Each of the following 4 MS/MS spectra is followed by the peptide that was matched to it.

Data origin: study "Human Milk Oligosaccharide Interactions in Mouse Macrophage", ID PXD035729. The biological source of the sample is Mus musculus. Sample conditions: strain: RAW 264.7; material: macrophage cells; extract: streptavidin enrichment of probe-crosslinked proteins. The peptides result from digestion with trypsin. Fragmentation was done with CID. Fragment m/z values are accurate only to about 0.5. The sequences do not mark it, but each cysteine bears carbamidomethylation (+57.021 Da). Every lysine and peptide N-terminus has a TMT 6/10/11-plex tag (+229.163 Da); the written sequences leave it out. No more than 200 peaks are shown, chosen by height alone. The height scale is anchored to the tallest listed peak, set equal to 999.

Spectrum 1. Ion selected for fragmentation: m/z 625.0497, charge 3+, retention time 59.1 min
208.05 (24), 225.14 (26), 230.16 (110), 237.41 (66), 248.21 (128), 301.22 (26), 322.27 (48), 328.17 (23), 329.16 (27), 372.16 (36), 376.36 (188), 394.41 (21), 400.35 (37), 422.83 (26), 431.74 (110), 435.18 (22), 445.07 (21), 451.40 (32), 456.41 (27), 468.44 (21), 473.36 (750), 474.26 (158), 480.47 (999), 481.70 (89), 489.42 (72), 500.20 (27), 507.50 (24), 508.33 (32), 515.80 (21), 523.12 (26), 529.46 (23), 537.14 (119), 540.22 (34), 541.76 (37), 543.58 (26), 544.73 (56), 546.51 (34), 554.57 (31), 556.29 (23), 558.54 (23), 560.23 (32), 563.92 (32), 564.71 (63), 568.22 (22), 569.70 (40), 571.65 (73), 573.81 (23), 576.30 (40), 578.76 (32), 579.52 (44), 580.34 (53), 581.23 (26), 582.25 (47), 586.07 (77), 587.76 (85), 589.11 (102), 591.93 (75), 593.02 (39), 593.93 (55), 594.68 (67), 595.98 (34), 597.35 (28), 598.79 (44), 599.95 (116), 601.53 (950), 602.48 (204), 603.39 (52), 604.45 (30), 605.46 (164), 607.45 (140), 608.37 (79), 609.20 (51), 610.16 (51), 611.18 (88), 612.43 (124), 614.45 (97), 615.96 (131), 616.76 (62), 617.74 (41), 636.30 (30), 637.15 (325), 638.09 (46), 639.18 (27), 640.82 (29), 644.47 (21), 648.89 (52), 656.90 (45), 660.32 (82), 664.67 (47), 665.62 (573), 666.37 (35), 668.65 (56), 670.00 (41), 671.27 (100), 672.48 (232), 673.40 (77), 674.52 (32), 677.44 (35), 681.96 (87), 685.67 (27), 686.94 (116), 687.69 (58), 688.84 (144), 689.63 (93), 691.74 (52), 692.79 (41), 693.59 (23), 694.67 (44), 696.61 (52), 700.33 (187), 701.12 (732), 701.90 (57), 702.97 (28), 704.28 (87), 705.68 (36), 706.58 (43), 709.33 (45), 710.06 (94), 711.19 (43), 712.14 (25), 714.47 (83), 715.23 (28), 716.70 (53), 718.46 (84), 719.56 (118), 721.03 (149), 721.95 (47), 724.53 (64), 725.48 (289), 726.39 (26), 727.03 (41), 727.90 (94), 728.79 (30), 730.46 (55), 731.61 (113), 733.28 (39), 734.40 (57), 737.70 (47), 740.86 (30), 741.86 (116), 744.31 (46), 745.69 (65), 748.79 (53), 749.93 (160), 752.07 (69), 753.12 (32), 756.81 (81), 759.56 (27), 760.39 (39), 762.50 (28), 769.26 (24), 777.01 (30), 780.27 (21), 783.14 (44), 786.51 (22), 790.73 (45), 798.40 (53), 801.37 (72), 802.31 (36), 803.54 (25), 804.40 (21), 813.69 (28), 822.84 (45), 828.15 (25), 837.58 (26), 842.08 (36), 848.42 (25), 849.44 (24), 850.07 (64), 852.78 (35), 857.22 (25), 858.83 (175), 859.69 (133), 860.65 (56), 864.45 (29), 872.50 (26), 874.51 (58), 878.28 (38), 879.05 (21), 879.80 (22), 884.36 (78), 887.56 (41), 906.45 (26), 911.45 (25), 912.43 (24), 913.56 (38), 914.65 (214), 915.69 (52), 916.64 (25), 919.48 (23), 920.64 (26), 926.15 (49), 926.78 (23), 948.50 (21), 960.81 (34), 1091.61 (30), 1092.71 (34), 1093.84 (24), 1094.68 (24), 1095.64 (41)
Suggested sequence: KLSGDLEAGAPK
Match probability: 99%
Elemental formula: C75[13C]12H148N17[15N]3O24; Share of listed intensity explained: 35%; Bonds covered: 7 of 11; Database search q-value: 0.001; Taxon: Mus musculus; Measured neutral mass: 1872.127 Da
Fragment annotation: y1+ 376.36; y2+ 473.36; y5+ 672.48; y7+ 914.65; b5++ 480.47; b6++ 537.14; b8++ 637.15; b9++ 665.62; b10++ 701.12; y4+ or b7++ 601.53; y2+ isotope 474.26; y5+ isotope 673.40; y7+ isotope 915.69

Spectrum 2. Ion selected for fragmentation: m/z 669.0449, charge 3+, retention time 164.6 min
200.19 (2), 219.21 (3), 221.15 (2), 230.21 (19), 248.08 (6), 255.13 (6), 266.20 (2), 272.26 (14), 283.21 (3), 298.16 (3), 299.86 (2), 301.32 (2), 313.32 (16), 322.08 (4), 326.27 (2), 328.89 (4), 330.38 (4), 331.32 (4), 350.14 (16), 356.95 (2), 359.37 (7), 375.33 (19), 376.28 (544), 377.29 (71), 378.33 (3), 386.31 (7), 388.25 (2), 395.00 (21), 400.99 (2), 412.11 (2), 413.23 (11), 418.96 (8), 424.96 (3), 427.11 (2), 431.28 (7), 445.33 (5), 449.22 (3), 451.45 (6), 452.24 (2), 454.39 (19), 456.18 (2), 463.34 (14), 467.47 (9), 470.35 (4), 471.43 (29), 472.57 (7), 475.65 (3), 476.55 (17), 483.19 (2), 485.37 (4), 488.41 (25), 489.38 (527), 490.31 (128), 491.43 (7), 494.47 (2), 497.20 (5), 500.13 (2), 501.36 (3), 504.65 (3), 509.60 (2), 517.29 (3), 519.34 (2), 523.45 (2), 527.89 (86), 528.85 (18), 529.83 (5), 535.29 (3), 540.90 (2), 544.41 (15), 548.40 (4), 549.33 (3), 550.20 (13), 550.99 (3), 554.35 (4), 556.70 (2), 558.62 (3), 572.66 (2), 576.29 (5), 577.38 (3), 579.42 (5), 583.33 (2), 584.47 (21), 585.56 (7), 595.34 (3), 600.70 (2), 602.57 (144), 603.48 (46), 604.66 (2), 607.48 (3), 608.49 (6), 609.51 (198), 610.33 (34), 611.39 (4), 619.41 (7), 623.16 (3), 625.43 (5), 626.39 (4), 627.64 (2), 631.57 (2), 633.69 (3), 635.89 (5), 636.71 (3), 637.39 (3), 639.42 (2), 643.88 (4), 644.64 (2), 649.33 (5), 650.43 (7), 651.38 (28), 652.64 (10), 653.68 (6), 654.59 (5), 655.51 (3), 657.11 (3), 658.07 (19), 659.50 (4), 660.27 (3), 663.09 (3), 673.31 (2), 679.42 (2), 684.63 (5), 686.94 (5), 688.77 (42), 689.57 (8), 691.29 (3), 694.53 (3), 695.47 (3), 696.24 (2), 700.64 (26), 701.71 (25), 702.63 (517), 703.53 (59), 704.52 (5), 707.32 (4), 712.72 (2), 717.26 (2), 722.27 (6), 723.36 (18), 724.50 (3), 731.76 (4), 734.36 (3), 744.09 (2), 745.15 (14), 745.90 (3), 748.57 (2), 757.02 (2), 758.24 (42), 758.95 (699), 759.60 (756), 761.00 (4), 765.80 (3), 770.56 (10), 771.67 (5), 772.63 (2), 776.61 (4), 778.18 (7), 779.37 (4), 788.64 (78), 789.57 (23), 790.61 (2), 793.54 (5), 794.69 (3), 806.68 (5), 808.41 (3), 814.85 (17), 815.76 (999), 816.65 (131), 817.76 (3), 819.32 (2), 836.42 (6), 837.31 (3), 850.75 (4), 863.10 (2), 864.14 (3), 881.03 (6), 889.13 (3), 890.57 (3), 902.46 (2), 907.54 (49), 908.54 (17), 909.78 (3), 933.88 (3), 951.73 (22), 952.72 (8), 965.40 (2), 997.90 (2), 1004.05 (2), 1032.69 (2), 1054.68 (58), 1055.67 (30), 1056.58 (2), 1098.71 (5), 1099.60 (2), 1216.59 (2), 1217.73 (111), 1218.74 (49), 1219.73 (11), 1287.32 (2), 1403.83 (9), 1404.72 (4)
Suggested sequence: SYENLAFYWILK
Match probability: 99%
Elemental formula: C93[13C]8H147N17[15N]2O23; Share of listed intensity explained: 69%; Bonds covered: 6 of 11; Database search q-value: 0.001; Taxon: Mus musculus; Measured neutral mass: 2004.113 Da
Fragment annotation: y1+ 376.28; y2+ 489.38; y3+ 602.57; y4+ 788.64; y4++ 395.00; y5+ 951.73; b6+ 907.54; b7+ 1054.68; b7++ 527.89; b8+ 1217.73; b9++ 702.63; b10++ 758.95; b11++ 815.76; y2-H2O+ 471.43; y3-H2O+ 584.47; b8++ or b3+ 609.51; y1+ isotope 377.29; y2-H2O+ isotope 472.57; y2+ isotope 490.31; y3-H2O+ isotope 585.56; y3+ isotope 603.48; y4+ isotope 789.57; b6+ isotope 908.54; y5+ isotope 952.72; b7+ isotope 1055.67; b8+ isotope 1218.74

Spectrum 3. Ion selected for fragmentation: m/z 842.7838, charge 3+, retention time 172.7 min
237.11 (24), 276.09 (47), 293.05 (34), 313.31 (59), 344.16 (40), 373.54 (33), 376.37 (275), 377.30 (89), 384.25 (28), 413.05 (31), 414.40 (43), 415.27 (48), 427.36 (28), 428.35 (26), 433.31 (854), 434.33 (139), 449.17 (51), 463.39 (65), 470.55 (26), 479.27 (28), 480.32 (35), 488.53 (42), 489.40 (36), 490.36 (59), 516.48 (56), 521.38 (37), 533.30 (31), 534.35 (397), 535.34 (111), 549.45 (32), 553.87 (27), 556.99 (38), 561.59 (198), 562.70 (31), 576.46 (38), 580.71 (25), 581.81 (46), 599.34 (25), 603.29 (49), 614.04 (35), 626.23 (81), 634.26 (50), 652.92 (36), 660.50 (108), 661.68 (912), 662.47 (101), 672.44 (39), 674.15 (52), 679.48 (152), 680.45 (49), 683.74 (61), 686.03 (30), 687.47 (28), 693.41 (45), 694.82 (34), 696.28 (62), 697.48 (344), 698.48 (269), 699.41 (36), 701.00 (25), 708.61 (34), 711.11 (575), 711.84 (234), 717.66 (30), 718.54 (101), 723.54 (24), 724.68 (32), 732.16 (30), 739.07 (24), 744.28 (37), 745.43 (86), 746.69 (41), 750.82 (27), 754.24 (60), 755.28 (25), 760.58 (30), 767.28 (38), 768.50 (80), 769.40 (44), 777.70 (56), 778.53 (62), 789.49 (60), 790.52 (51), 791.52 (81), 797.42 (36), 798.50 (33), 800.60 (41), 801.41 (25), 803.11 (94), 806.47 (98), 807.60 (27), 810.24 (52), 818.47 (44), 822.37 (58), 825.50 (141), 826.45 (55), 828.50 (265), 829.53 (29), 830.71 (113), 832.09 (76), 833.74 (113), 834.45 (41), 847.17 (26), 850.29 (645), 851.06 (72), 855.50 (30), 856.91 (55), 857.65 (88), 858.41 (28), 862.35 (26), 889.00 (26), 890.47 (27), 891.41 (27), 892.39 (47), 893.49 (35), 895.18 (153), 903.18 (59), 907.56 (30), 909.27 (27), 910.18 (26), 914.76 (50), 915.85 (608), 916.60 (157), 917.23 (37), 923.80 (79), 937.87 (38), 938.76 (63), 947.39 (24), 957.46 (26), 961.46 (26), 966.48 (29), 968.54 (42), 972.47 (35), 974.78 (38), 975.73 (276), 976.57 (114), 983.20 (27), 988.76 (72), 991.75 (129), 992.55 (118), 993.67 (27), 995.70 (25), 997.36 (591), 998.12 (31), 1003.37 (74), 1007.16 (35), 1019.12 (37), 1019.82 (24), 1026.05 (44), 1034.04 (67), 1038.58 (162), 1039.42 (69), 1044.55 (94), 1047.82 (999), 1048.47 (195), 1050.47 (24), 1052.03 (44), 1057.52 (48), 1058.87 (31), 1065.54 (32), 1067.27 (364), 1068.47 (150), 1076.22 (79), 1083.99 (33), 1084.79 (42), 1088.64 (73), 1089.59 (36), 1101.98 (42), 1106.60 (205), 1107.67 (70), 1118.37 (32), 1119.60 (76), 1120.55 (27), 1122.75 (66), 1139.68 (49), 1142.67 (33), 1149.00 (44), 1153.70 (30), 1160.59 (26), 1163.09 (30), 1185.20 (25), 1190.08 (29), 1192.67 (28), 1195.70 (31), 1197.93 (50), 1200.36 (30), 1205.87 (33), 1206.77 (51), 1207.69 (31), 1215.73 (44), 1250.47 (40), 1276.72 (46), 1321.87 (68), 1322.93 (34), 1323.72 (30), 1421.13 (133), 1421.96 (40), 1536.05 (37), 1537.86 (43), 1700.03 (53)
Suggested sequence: FIGLESVFQAVDYMYTGK
Match probability: 99%
Elemental formula: C113[13C]8H182N22[15N]2O32S; Share of listed intensity explained: 50%; Bonds covered: 14 of 17; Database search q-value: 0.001; Taxon: Mus musculus; Measured neutral mass: 2525.330 Da
Fragment annotation: y1+ 376.37; y2+ 433.31; y3+ 534.35; y4+ 697.48; y5+ 828.50; y6+ 991.75; y7+ 1106.60; y9+ 1276.72; b2+ 490.36; b4+ 660.50; b5+ 789.49; b7+ 975.73; b8+ 1122.75; b9++ 626.23; b10+ 1321.87; b10++ 661.68; b11++ 711.11; b12++ 768.50; b13++ 850.29; b14++ 915.85; b15++ 997.36; b16++ 1047.82; y4-H2O+ 679.48; b16-H2O++ 1038.58; b17-H2O++ 1067.27; y2+ isotope 434.33; y3+ isotope 535.34; y5+ isotope 829.53; b7+ isotope 976.57; y7+ isotope 1107.67; b10+ isotope 1322.93

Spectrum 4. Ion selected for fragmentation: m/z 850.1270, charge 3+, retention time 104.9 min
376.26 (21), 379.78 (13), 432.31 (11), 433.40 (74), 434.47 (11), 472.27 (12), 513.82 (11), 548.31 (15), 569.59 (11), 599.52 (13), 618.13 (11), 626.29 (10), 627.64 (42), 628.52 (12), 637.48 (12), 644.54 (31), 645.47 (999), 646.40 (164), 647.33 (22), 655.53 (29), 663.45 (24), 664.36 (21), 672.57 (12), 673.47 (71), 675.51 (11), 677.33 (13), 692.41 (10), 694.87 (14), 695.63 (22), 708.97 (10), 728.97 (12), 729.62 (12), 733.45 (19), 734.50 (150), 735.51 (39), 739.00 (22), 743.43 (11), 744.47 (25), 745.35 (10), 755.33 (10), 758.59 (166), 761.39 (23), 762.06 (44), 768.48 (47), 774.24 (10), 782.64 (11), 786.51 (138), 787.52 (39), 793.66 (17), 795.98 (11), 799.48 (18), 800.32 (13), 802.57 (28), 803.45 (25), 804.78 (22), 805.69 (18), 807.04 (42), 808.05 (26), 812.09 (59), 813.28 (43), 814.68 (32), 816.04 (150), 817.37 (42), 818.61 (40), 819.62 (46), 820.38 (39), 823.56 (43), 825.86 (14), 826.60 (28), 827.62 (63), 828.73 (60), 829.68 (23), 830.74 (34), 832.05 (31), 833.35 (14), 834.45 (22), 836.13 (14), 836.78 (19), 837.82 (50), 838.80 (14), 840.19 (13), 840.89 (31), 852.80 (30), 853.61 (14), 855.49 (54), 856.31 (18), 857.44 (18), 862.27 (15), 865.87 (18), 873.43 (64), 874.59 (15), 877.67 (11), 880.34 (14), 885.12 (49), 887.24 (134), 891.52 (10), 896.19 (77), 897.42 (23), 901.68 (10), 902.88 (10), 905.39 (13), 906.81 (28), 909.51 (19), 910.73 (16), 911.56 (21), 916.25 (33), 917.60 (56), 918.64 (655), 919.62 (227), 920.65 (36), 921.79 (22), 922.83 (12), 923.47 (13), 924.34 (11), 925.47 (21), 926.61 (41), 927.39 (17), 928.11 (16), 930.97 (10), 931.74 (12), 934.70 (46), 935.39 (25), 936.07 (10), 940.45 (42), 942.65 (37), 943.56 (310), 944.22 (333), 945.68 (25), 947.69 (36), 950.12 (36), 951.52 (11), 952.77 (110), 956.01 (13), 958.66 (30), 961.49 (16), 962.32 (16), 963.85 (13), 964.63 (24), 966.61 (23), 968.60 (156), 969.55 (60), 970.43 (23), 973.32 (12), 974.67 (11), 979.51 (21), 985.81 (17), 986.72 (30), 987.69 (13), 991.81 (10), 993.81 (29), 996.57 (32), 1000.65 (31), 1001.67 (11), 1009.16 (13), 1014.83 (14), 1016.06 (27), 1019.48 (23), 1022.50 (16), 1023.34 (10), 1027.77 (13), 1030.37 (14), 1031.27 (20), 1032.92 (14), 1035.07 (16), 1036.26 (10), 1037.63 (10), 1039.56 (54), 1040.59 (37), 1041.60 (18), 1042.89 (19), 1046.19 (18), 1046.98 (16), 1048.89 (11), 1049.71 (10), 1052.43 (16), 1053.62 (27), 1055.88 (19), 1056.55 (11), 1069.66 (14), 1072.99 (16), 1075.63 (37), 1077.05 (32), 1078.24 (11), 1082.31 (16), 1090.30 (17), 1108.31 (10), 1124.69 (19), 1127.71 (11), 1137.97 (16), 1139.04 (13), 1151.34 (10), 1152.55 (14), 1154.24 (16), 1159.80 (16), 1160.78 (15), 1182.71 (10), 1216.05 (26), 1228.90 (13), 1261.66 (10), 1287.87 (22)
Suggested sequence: GVNYALAPGSQTSDLSLPDGK
Match probability: 99%
Elemental formula: C106[13C]8H184N26[15N]2O37; Share of listed intensity explained: 40%; Bonds covered: 8 of 20; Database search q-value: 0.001; Measured neutral mass: 2547.359 Da
Fragment annotation: y2+ 433.40; y4+ 645.47; y5+ 758.59; y7+ 958.66; y14++ 816.04; y17++ 943.56; b4+ 663.45; b5+ 734.50; b7+ 918.64; b11+ 1287.87; b17++ 952.77; y6-H2O+ 827.62; b16-H2O++ 887.24; y2+ isotope 434.47; b5+ isotope 735.51; b7+ isotope 919.62